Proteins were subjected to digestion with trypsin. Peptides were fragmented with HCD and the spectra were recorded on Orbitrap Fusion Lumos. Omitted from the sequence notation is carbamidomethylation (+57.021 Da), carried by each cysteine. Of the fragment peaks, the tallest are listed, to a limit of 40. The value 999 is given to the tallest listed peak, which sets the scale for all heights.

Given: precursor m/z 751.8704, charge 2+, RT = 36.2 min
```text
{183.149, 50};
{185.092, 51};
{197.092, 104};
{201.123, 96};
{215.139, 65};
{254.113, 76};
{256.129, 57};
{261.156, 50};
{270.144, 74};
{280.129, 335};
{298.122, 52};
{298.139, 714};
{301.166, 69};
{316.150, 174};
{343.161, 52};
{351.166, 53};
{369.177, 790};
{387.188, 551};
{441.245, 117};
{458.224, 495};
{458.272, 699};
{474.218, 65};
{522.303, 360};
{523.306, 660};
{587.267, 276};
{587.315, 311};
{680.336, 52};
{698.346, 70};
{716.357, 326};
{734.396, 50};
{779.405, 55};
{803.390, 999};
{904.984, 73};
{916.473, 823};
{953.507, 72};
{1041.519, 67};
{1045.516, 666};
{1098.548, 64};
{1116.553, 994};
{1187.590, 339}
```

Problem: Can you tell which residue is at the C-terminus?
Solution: The residue is arginine (R).

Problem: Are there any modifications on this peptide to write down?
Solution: Yes, namely acetylation on the N-terminus.

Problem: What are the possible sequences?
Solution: {"(ac)-ATTAAEISEEPSVR": "secure, 99%"}

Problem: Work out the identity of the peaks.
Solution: [(185.09, "internal PS"), (197.09, "b2-H2O"), (201.12, "internal IS"), (298.14, "b3-H2O"), (316.15, "b3"), (369.18, "b4-H2O"), (387.19, "b4"), (441.25, "y4-NH3"), (458.22, "b5"), (458.27, "y4"), (587.27, "b6"), (587.32, "y5"), (698.35, "y6-H2O"), (716.36, "y6"), (803.39, "y7"), (916.47, "y8"), (1045.52, "y9"), (1098.55, "y10-H2O"), (1116.55, "y10"), (1187.59, "y11")]